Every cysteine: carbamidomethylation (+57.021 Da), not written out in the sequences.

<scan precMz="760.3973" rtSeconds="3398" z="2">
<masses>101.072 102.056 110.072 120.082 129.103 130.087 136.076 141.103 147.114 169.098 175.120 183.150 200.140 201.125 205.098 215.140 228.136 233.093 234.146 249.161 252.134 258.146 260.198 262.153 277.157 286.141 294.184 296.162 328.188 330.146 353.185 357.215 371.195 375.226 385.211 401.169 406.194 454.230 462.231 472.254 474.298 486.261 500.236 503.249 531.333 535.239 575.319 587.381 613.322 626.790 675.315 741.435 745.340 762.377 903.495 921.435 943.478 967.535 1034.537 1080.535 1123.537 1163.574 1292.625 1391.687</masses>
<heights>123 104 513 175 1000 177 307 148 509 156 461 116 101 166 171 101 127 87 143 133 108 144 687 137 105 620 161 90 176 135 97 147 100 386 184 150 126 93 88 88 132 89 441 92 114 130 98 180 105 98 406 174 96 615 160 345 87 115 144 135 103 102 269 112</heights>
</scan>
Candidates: {"KVEEMTQVIAESR": 0.90}
PTMs: none
Formula: C63H110N18O23S
Calculated mass: 1518.7712 Da
Mass error: +5.8 ppm
Matched intensity: 16%
Cleavages seen: 9 of 12
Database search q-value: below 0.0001
Precursor neutral mass: 1518.780 Da
Residues the ladder does not order: T6-V8, A10-E11
Interpreted peaks: 175.12 (y1 +R) | 262.15 (y2 +S) | 462.23 (y4 +AE) | 575.32 (y5 +I) | 903.50 (y8 +TQV) | 1034.54 (y9 +M) | 1163.57 (y10 +E) | 1292.63 (y11 +E) | 1391.69 (y12 +V) | 357.22 (b3 +KVE) | 486.26 (b4 +E) | 101.07 (immonium Q) | 102.06 (immonium E)

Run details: The sample was sourced from Candida albicans. Experimental condition: material: isolated mitochondria; extract: FASP trypsin digest. Proteolysis was carried out with trypsin. Mass spectrometer: LTQ Orbitrap Elite. Fragmentation method: HCD.